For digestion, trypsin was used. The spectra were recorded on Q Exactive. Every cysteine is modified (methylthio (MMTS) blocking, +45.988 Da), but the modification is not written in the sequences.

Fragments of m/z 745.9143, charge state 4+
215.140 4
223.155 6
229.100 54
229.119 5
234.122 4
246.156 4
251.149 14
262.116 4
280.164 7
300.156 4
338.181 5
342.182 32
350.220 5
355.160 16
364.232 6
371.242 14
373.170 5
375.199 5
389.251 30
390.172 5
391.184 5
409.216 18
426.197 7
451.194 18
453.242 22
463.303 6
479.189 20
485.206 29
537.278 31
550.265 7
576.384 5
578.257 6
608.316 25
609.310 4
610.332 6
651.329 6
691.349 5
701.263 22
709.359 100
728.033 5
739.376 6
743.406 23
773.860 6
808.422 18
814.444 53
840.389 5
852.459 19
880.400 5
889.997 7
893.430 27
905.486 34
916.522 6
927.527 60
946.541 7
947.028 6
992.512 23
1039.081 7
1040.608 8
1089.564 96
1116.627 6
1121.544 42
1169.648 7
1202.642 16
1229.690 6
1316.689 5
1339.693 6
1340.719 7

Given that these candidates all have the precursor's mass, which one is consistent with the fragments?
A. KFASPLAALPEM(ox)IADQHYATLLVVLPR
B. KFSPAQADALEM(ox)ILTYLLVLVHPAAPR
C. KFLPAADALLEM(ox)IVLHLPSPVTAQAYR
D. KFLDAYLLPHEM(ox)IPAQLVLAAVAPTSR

Option C.

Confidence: very strong
Ions assigned:
  338.18 y2
  409.22 y3
  537.28 y4
  608.32 y5
  709.36 y6
  808.42 y7
  905.49 y8
  453.24 y8++
  992.51 y9
  1089.56 y10
  1202.64 y11
  1339.69 y12
  389.25 b3
  743.41 b7
  814.44 b8
  927.53 b9
  1040.61 b10
  1169.65 b11
  1316.69 b12
  890.00 b16++
  946.54 b17++
  691.35 y6-H2O
  371.24 b3-H2O
  223.16 internal LH-CO
  251.15 internal LH
  300.16 internal DAL
  350.22 internal VLH
  355.16 internal PAAD
  364.23 internal LHL
  426.20 internal PAADA
  463.30 internal IVLH